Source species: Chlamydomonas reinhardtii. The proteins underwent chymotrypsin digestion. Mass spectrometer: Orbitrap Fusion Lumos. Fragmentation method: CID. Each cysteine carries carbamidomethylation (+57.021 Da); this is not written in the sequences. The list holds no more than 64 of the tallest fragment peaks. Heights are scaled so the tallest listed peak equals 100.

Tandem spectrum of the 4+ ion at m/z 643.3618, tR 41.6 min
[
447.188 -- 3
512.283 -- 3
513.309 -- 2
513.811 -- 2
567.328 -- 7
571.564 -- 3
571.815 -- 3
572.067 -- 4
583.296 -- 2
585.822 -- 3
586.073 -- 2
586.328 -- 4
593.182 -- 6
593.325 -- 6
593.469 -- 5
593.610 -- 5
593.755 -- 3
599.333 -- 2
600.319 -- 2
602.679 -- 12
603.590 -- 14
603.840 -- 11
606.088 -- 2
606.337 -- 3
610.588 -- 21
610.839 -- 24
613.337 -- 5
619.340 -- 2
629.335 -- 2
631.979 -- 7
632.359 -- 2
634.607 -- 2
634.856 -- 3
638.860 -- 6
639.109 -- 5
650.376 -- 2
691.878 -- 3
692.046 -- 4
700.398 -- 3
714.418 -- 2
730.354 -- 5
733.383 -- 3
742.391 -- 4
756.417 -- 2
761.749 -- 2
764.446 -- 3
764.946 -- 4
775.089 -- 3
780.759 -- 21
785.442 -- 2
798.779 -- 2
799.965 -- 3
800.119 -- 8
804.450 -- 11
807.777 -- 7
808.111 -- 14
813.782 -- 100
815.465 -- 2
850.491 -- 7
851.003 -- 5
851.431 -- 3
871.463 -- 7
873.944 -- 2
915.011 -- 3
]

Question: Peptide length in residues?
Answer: Peptide length = 23 residues.

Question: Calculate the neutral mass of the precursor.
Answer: 2569.418 Da. Working: subtract the proton mass 1.00728 from the m/z, then multiply by 4.

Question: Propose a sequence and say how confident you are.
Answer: TAARTQLETAKKKAQEIREEGVL
Assignment confidence: firm, 99%

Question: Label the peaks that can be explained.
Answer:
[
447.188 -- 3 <none>
512.283 -- 3 <none>
513.309 -- 2 <none>
513.811 -- 2 <none>
567.328 -- 7 <y15+++>
571.564 -- 3 <none>
571.815 -- 3 <none>
572.067 -- 4 <none>
583.296 -- 2 <none>
585.822 -- 3 <none>
586.073 -- 2 <none>
586.328 -- 4 <b11++>
593.182 -- 6 <none>
593.325 -- 6 <none>
593.469 -- 5 <none>
593.610 -- 5 <none>
593.755 -- 3 <none>
599.333 -- 2 <none>
600.319 -- 2 <none>
602.679 -- 12 <none>
603.590 -- 14 <none>
603.840 -- 11 <none>
606.088 -- 2 <none>
606.337 -- 3 <none>
610.588 -- 21 <none>
610.839 -- 24 <none>
613.337 -- 5 <none>
619.340 -- 2 <none>
629.335 -- 2 <b6>
631.979 -- 7 <none>
632.359 -- 2 <none>
634.607 -- 2 <none>
634.856 -- 3 <none>
638.860 -- 6 <p-H2O++++>
639.109 -- 5 <p-NH3++++>
650.376 -- 2 <b12++>
691.878 -- 3 <none>
692.046 -- 4 <none>
700.398 -- 3 <y12++>
714.418 -- 2 <b13++>
730.354 -- 5 <none>
733.383 -- 3 <none>
742.391 -- 4 <none>
756.417 -- 2 <none>
761.749 -- 2 <b20+++>
764.446 -- 3 <y13++>
764.946 -- 4 <y13++ iso1>
775.089 -- 3 <none>
780.759 -- 21 <b21+++>
785.442 -- 2 <none>
798.779 -- 2 <none>
799.965 -- 3 <y14++>
800.119 -- 8 <y21+++>
804.450 -- 11 <none>
807.777 -- 7 <none>
808.111 -- 14 <none>
813.782 -- 100 <b22+++>
815.465 -- 2 <y7>
850.491 -- 7 <y15++>
851.003 -- 5 <none>
851.431 -- 3 <none>
871.463 -- 7 <b8>
873.944 -- 2 <none>
915.011 -- 3 <y16++>
]

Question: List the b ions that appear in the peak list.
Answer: b6, b8, b11, b12, b13, b20, b21 and b22.